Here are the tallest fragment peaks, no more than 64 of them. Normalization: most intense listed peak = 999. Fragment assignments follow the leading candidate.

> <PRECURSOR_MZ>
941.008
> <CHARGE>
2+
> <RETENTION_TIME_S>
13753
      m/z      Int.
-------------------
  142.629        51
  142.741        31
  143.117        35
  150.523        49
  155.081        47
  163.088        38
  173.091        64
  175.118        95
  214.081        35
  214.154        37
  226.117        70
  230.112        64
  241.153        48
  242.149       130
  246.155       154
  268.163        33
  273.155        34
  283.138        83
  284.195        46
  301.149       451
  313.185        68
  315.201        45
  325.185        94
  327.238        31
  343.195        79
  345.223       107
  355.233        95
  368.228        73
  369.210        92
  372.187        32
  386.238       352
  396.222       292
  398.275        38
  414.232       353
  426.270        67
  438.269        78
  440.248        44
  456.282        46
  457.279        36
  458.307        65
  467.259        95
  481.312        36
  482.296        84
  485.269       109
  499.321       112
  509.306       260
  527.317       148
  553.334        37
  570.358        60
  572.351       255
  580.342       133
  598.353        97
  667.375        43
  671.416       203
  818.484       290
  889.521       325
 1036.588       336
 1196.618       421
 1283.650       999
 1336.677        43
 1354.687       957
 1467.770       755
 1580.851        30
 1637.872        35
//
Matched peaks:
y1+: 175.118
y2+: 246.155
y3+: 345.223
y4+: 458.307
y5+: 572.351
y6+: 671.416
y7+: 818.484
y8+: 889.521
y9+: 1036.588
y10+: 1196.618
y11+: 1283.650
y12+: 1354.687
y13+: 1467.770
y14+: 1580.851
y15+: 1637.872
b2+: 173.091
b4+: 301.149
b5+: 414.232
b6+: 527.317
b7+: 598.353
y12-H2O+: 1336.677
b2-H2O+: 155.081
b3-H2O+: 226.117
b4-H2O+: 283.138
b5-H2O+: 396.222
b6-H2O+: 509.306
b7-H2O+: 580.342
b8-H2O+: 667.375
a4+: 273.155
a5+: 386.238
a6+: 499.321
a7+: 570.358
internal-TAG: 230.112
internal-AGI: 242.149
internal-GIL: 284.195
internal-TAGI: 343.195
internal-AGIL: 355.233
internal-VNLV: 426.270
Best candidate: ATAGILASC[Carbamidomethyl]FAFVNLVAR 0.99
Modifications: carbamidomethylation on C9
Theoretical neutral mass: 1879.9978 Da
Share of listed intensity explained: 85%
Precursor neutral mass: 1880.001 Da
Residues the ladder does not order: A1-T2

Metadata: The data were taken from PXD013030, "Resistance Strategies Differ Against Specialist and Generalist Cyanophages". The sample: organism: Synechococcus; treatment: cyanophage infection. Peptides were generated by digestion with trypsin. The peptide ions were fragmented by HCD; the mass spectrometer was Q Exactive.